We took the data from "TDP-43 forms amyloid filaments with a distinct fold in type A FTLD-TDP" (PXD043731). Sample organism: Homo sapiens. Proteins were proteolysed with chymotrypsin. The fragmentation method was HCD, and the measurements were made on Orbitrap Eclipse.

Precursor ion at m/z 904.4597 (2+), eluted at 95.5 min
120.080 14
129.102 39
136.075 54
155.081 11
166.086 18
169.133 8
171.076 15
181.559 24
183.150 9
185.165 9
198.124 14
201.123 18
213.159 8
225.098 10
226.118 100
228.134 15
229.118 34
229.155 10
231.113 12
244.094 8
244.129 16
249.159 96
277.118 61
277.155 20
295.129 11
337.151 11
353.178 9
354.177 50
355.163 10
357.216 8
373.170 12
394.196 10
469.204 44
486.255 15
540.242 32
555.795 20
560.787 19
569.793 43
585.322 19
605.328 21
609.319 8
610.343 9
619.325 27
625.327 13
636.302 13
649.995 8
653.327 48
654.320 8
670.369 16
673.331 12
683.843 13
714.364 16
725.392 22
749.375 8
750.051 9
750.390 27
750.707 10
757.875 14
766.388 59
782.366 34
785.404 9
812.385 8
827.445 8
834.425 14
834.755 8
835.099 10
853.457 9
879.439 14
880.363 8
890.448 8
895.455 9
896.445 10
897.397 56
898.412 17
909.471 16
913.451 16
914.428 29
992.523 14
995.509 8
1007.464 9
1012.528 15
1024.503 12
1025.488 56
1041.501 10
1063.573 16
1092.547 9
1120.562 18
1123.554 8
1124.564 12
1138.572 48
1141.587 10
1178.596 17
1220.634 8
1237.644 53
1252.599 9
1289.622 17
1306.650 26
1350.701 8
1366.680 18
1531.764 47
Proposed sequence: YIPQQDALEDKIVEF
Posterior probability: 99%
Modifications: none
Chemical formula: C83H126N18O27
Theoretical neutral mass: 1806.9040 Da
Error: +0.5 ppm
Explained intensity: 37%
Backbone bonds with an ion: 9 of 14
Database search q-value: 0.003
From protein: FERM, ARHGEF and pleckstrin domain-containing protein 1 (FARP1, Q9Y4F1)
Residues: 185-199
Species: Homo sapiens
What each peak is: {"120.080": "imm. F", "136.075": "imm. Y", "166.086": "y(1)", "249.159": "a(2)", "277.118": "y(2)-H2O", "277.155": "b(2)", "295.129": "y(2)", "354.177": "int. PQQ", "355.163": "int. EDK-H2O", "357.216": "int. DKI", "373.170": "int. EDK", "394.196": "y(3)", "469.204": "int. PQQD", "486.255": "int. LEDK", "540.242": "int. PQQDA", "653.327": "int. PQQDAL", "757.875": "y(13)-NH3++", "766.388": "y(13)++", "879.439": "y(7)", "895.455": "parent-H2O++", "992.523": "y(8)", "1041.501": "b(9)-NH3", "1063.573": "y(9)", "1178.596": "y(10)", "1289.622": "y(11)-NH3", "1306.650": "y(11)", "1531.764": "y(13)"}